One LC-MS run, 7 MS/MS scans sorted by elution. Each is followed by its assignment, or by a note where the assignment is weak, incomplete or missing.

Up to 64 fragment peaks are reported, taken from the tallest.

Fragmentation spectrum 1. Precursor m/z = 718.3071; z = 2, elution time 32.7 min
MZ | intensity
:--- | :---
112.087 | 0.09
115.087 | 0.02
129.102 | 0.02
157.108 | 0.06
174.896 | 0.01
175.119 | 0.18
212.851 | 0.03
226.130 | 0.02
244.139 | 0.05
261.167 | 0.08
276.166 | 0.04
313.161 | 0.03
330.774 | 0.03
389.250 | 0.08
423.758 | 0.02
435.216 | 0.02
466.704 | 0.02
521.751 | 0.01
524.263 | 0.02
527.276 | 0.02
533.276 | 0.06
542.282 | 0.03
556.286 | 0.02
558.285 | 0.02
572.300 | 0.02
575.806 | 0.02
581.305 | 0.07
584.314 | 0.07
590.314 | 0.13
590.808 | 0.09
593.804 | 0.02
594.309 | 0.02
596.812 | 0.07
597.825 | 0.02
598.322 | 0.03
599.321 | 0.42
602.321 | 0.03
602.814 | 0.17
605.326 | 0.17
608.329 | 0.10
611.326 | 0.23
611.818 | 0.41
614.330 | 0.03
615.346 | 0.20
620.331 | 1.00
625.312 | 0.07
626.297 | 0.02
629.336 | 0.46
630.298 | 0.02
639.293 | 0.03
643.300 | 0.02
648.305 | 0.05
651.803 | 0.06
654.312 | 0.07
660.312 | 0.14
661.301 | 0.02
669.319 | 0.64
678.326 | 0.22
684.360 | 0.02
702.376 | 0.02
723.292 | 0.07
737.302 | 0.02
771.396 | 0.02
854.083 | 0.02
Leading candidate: RSS(ph)RS(ph)SPELTR (very low) or RSS(ph)RSS(ph)PELTR (very low) or RS(ph)SRS(ph)SPELTR (very low) or RS(ph)SRSS(ph)PELTR (very low)
From protein: Serine/arginine repetitive matrix protein 2 (SRRM2, Q9UQ35) | Taxon: Homo sapiens
Explained peaks (top candidate): y1+ at 175.119 | y2+ at 276.166 | y3+ at 389.250 | y5+ at 615.346 | y6+ at 702.376 | b2+ at 244.139 | y1-H2O+ at 157.108 | y5-NH3+ at 598.322 | y6-H2O+ at 684.360 | y7-H3PO4+ at 771.396 | b2-H2O+ at 226.130 | b3-H3PO4+ at 313.161 | b6-H3PO4+ at 723.292 | prec-H3PO4++ at 669.319 | imm R-NH3 at 112.087

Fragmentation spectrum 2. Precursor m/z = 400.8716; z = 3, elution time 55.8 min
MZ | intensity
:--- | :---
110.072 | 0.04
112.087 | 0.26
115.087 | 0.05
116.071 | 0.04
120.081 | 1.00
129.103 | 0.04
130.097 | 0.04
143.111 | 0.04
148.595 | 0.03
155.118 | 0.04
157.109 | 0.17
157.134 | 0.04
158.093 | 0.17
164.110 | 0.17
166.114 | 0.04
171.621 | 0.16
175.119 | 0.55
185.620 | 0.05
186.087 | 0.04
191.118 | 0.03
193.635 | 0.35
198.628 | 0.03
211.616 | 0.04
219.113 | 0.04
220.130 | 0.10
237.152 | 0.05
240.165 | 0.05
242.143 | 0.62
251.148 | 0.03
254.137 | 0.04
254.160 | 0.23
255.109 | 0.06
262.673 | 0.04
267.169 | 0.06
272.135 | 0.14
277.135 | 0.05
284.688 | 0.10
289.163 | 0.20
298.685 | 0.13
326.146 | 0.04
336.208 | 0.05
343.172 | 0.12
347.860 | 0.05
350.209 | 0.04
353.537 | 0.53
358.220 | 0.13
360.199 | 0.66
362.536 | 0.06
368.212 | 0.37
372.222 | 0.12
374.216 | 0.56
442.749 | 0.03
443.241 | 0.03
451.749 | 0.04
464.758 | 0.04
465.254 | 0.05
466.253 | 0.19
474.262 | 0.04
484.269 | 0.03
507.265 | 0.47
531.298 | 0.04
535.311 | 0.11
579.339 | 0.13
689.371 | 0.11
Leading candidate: RRT(ph)SLFANR (low) or RRTS(ph)LFANR (low)
From protein: Arf-GAP with GTPase, ANK repeat and PH domain-containing protein 2 (AGAP2, Q99490) | Taxon: Homo sapiens
Explained peaks (top candidate): y1+ at 175.119 | y2+ at 289.163 | y3+ at 360.199 | y4+ at 507.265 | y4++ at 254.137 | b2++ at 157.109 | y1-NH3+ at 158.093 | y2-NH3+ at 272.135 | y3-NH3+ at 343.172 | y6-H2O+ at 689.371 | b2-NH3++ at 148.595 | b3-H3PO4++ at 198.628 | b4-H3PO4++ at 242.143 | b5-H3PO4++ at 298.685 | b6-H3PO4++ at 372.222 | b8-H3PO4++ at 464.758 | prec-H3PO4+++ at 368.212 | internal AN at 186.087 | internal FA-CO at 191.118 | internal FA at 219.113 | imm R-NH3 at 112.087 | imm F at 120.081

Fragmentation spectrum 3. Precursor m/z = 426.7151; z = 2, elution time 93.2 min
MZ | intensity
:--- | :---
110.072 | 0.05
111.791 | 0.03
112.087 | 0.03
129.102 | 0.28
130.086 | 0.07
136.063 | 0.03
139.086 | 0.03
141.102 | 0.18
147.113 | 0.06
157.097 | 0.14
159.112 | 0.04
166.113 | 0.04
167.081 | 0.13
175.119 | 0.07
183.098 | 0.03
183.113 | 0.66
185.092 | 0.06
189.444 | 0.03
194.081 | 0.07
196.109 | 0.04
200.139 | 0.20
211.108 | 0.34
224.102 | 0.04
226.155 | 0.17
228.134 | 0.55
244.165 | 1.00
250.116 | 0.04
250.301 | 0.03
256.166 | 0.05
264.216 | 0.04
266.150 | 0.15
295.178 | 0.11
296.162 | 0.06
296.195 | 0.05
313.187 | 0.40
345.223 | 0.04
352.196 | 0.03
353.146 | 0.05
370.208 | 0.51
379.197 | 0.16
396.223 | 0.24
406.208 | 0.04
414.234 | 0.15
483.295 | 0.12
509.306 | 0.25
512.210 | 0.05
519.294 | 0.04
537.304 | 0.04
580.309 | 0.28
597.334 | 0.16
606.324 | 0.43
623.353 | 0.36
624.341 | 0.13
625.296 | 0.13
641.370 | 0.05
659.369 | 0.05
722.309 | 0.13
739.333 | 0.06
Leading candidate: LNLTS(ph)PK (high)
Mods: phosphorylation on S5 | Bond coverage: 5 of 6 | From protein: Ankyrin repeat and KH domain-containing protein 1 (ANKHD1, Q8IWZ3) | Taxon: Homo sapiens | Order not shown by the fragments: T4-S5
Explained peaks: y1+ at 147.113 | y2+ at 244.165 | y4+ at 512.210 | y5+ at 625.296 | y6+ at 739.333 | b2+ at 228.134 | y1-H2O+ at 129.102 | y1-NH3+ at 130.086 | y2-H2O+ at 226.155 | y3-H3PO4+ at 313.187 | y4-H3PO4+ at 414.234 | y6-NH3+ at 722.309 | b2-NH3+ at 211.108 | a2+ at 200.139

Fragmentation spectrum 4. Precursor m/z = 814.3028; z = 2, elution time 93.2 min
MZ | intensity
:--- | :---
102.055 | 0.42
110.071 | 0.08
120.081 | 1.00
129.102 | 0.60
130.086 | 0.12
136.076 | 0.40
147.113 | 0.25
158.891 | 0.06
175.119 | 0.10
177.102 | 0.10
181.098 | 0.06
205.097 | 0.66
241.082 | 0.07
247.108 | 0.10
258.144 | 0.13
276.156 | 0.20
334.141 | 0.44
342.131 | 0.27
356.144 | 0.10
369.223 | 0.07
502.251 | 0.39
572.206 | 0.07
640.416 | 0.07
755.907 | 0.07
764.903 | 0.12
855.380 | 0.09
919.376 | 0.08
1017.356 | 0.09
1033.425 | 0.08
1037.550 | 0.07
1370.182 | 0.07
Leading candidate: FGEYNSNM(ox)S(ph)PEEK (fairly high) or FGEYNS(ph)NM(ox)SPEEK (very low)
Mods: oxidation on M8 and phosphorylation on S9 | Bond coverage: 6 of 12 | From protein: Nucleolar protein 14 (NOP14, P78316) | Taxon: Homo sapiens | Order not shown by the fragments: F1-G2, Y4-N5, S6-S9, P10-E11
Explained peaks (top candidate): y1+ at 147.113 | y2+ at 276.156 | y4+ at 502.251 | y8+ at 1017.356 | b2+ at 205.097 | b3+ at 334.141 | y1-H2O+ at 129.102 | y1-NH3+ at 130.086 | y2-H2O+ at 258.144 | y8-H3PO4+ at 919.376 | y9-H3PO4+ at 1033.425 | a2+ at 177.102 | internal PEE at 356.144 | imm E at 102.055 | imm F at 120.081 | imm Y at 136.076

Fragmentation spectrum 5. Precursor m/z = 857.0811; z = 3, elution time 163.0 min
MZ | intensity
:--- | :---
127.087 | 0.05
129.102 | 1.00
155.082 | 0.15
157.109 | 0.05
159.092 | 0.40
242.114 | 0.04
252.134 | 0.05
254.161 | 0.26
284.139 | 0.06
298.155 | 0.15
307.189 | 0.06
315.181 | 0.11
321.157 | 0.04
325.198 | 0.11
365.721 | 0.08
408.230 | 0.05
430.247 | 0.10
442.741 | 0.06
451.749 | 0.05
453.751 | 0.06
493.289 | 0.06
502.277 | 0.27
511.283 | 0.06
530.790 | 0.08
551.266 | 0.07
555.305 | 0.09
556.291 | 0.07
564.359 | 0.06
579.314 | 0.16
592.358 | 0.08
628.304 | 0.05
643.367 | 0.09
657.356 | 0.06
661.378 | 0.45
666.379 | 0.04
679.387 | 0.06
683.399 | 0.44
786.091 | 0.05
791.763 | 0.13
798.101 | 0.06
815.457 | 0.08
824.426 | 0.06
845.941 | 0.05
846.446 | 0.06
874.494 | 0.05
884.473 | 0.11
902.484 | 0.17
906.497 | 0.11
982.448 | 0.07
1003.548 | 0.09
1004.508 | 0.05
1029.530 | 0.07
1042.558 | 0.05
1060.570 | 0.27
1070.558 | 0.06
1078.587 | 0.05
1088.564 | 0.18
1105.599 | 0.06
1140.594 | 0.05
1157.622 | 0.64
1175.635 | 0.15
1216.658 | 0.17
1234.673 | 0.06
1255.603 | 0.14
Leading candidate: RPAPAVS(ph)PGSWKPGPPGS(ph)PRPWK (medium) or RPAPAVSPGS(ph)WKPGPPGS(ph)PRPWK (very low)
From protein: Chromosome alignment-maintaining phosphoprotein 1 (CHAMP1, Q96JM3) | Taxon: Homo sapiens
Explained peaks (top candidate): y3+ at 430.247 | y5+ at 683.399 | y9++ at 551.266 | y11+ at 1255.603 | y11++ at 628.304 | b2+ at 254.161 | b3+ at 325.198 | b5+ at 493.289 | b6+ at 592.358 | y1-H2O+ at 129.102 | y2-H2O+ at 315.181 | y5-NH3+ at 666.379 | y8-H3PO4+ at 906.497 | y8-H3PO4++ at 453.751 | y9-H3PO4+ at 1003.548 | y9-H3PO4++ at 502.277 | y10-H3PO4+ at 1060.570 | y10-H3PO4++ at 530.790 | y11-H3PO4+ at 1157.622 | y11-H3PO4++ at 579.314 | y12-H3PO4++ at 643.367 | b3-H2O+ at 307.189 | b7-H3PO4+ at 661.378 | b9-H3PO4+ at 815.457 | b9-H3PO4++ at 408.230 | b10-H3PO4+ at 902.484 | b10-H2O+ at 982.448 | b10-H3PO4++ at 451.749 | b11-H3PO4+ at 1088.564 | b12-H3PO4+ at 1216.658 | b13-H3PO4++ at 657.356 | a6+ at 564.359 | prec-H3PO4+++ at 824.426 | internal PG-CO at 127.087 | internal PG at 155.082 | internal PGS at 242.114 | internal PGP at 252.134 | internal PW at 284.139 | internal PGSWK at 556.291 | imm W at 159.092

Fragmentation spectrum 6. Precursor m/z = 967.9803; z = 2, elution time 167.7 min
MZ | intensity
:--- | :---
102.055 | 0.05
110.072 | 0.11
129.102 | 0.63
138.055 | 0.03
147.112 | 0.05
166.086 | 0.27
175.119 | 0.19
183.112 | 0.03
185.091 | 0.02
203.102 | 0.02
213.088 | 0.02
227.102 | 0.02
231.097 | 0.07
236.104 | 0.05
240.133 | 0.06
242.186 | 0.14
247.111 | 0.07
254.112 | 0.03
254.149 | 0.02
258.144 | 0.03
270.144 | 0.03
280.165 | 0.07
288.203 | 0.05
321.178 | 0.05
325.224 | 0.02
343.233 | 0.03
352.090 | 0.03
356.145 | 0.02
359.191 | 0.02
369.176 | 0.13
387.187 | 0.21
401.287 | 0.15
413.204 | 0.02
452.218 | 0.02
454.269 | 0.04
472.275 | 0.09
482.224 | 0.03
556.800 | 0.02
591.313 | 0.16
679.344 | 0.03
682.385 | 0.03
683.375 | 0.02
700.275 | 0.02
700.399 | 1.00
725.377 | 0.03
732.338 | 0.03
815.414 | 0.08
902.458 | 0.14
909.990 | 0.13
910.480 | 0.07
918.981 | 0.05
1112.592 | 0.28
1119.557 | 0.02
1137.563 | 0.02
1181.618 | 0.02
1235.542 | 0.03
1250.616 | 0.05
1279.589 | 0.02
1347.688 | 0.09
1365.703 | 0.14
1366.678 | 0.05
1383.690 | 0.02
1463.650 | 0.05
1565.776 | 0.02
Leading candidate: IKTEPSS(ph)PLSDPSDIIR (high)
Mods: phosphorylation on S7 | Bond coverage: 11 of 16 | From protein: Zinc finger and BTB domain-containing protein 21 (ZBTB21, Q9ULJ3) | Taxon: Homo sapiens | Order not shown by the fragments: I1-K2, P5-S6, P8-L9, P12-D14
Explained peaks: y1+ at 175.119 | y2+ at 288.203 | y3+ at 401.287 | y6+ at 700.399 | y7+ at 815.414 | y8+ at 902.458 | y10+ at 1112.592 | y10++ at 556.800 | y11+ at 1279.589 | y13++ at 732.338 | b2+ at 242.186 | b3+ at 343.233 | b4+ at 472.275 | b11+ at 1235.542 | y6-H2O+ at 682.385 | y6-NH3+ at 683.375 | y11-H3PO4+ at 1181.618 | y11-H3PO4++ at 591.313 | y13-H3PO4+ at 1365.703 | b3-H2O+ at 325.224 | b4-H2O+ at 454.269 | b7-H3PO4+ at 725.377 | b11-H3PO4+ at 1137.563 | prec-H3PO4++ at 918.981 | internal PS at 185.091 | internal TE-CO at 203.102 | internal DP at 213.088 | internal EP at 227.102 | internal TE at 231.097 | internal PSS(ph) at 352.090 | internal KTE at 359.191 | internal PLSD at 413.204 | imm E at 102.055

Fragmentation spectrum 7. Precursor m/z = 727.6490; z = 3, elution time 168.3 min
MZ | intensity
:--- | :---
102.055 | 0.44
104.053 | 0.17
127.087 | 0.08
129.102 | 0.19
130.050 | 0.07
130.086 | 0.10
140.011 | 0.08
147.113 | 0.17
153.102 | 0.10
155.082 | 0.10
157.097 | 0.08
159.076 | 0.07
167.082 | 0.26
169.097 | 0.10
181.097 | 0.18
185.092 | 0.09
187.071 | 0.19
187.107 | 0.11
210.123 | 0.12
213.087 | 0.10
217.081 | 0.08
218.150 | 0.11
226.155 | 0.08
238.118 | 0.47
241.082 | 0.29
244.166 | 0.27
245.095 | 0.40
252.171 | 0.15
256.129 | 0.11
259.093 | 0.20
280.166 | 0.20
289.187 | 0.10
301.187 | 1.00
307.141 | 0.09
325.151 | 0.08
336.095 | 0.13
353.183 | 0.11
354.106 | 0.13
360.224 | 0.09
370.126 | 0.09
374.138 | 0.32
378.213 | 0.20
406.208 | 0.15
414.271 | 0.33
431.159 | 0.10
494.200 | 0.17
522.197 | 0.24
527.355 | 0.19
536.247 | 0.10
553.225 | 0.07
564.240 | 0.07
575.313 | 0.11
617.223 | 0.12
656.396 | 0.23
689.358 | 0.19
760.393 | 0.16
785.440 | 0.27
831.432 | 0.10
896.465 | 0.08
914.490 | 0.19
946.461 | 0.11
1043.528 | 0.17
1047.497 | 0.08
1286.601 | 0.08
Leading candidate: VSS(ph)PAPM(ox)EGGEEEEELLGPK (fairly high)
Mods: phosphorylation on S3 and oxidation on M7 | Bond coverage: 13 of 19 | From protein: AT-rich interactive domain-containing protein 1A (ARID1A, O14497) | Taxon: Homo sapiens | Order not shown by the fragments: V1-S2, P4-A5, P6-E8, G9-E11
Explained peaks: y1+ at 147.113 | y2+ at 244.166 | y3+ at 301.187 | y4+ at 414.271 | y5+ at 527.355 | y6+ at 656.396 | y7+ at 785.440 | y8+ at 914.490 | y9+ at 1043.528 | y12+ at 1286.601 | b2+ at 187.107 | b3+ at 354.106 | b5+ at 522.197 | y1-H2O+ at 129.102 | y1-NH3+ at 130.086 | y2-H2O+ at 226.155 | y8-H2O+ at 896.465 | b2-H2O+ at 169.097 | b3-H3PO4+ at 256.129 | b3-H2O+ at 336.095 | b4-H3PO4+ at 353.183 | a5+ at 494.200 | internal PM(ox)E at 374.138 | internal PM(ox)EG at 431.159 | internal PM(ox)EGGE at 617.223 | imm E at 102.055 | imm M at 104.053

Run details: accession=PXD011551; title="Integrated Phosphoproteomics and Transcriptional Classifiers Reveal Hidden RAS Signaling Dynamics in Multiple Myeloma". Organism(s): Homo sapiens. The sample: health: multiple myeloma; strain: MM.1S; extract: phosphopeptide enrichment (Fe3+-IMAC). Digestion protease: trypsin. Run on Q Exactive Plus, fragmented with HCD.